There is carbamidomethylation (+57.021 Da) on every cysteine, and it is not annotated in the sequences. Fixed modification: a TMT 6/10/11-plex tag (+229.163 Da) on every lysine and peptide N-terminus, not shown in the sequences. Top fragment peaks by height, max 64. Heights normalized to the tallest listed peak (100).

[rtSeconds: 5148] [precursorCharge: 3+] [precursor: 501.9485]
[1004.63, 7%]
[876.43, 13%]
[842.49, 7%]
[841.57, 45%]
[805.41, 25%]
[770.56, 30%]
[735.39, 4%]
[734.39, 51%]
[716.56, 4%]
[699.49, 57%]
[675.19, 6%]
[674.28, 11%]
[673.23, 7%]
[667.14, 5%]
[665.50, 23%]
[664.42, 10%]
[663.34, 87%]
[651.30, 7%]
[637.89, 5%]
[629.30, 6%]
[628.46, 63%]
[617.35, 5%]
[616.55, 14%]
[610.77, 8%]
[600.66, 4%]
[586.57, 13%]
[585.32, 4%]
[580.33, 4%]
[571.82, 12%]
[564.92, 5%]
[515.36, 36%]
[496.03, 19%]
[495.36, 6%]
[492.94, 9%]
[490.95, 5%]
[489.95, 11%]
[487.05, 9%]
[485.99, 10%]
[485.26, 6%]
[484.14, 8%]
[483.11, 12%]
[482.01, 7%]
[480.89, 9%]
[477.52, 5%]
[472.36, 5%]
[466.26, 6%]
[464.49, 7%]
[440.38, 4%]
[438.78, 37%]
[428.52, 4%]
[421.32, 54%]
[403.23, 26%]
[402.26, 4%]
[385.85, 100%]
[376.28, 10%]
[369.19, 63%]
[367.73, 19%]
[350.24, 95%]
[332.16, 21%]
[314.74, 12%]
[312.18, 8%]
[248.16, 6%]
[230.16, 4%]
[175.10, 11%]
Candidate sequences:
#1 TALIAAAYMGHR [0.99]
Backbone bonds with an ion: 10 of 11; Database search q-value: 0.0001; Source protein: Ankyrin repeat domain-containing protein 50 (ANKRD50, Q9ULJ7); Stretches of unproven order: T1-A2
Ions assigned:
- y1, 175.10
- y2, 312.18
- b4++, 314.74
- y5++, 332.16
- b5++, 350.24
- y6++, 367.73
- y3, 369.19
- b6++, 385.85
- b2, 402.26
- y7++, 403.23
- b7++, 421.32
- y8++, 438.78
- y9++, 495.36
- precursor-H2O+++, 496.03
- b3, 515.36
- b4, 628.46
- b4 13C, 629.30
- y5, 663.34
- y5 13C, 664.42
- b11++, 665.50
- b5, 699.49
- y6, 734.39
- y6 13C, 735.39
- b6, 770.56
- y7, 805.41
- b7, 841.57
- b7 13C, 842.49
- y8, 876.43
- b8, 1004.63

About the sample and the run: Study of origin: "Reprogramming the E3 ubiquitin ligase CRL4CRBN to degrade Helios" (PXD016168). Taxonomy: Homo sapiens. Sample details: run type: fraction series; strain: Jurkat; material: cells; health: T-cell acute lymphoblastic leukemia cell line; time: 4 hours; tmt channels: vehicle (DMSO) x3, ALV1 1 µM, ALV2 1 µM; fraction: 8. The protease here was trypsin. The spectra come from Orbitrap Fusion Lumos, and fragmentation was by CID. Fragments were measured at unit resolution, so match them within 0.5 m/z.